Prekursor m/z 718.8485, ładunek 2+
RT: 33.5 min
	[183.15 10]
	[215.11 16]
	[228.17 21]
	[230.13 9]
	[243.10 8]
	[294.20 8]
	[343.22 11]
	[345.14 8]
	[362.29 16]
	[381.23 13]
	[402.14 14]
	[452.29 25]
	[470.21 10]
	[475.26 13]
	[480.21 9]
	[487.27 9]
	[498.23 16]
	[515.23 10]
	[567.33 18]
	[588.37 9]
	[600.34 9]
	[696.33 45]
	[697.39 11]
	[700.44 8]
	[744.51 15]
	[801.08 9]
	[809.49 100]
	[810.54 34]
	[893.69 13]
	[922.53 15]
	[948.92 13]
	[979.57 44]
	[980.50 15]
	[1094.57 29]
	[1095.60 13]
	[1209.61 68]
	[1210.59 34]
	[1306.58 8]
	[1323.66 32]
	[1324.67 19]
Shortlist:
#1 INDDGIIEDASFK - 99%
Elemental formula: C62H97N15O24 | Monoisotopic mass: 1435.6831 Da | Intensity explained: 77% | Backbone bonds with an ion: 11 of 12 | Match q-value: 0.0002 | Stretches of unproven order: F12-K13
Labelled peaks: 228.17 is b2; 294.20 is y2; 343.22 is b3; 381.23 is y3; 452.29 is y4; 487.27 is a5; 498.23 is b5-NH3; 515.23 is b5; 567.33 is y5; 600.34 is a6; 696.33 is y6; 697.39 is y6 13C; 809.49 is y7; 810.54 is y7 13C; 922.53 is y8; 979.57 is y9; 980.50 is y9 13C; 1094.57 is y10; 1095.60 is y10 13C; 1209.61 is y11; 1210.59 is y11 13C; 1306.58 is y12-NH3; 1323.66 is y12; 1324.67 is y12 13C

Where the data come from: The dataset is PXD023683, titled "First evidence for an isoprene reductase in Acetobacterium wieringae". Sample details: organism: enrichment culture (Acetobacterium wieringae and Comamonas sp.); material: cells; medium: H2/bicarbonate minimal medium; treatment: no isoprene; time: 10 days. enzyme=trypsin. Instrument and fragmentation method: Orbitrap Fusion Lumos, HCD. Fragment masses are of low resolution, good to about 0.5 m/z.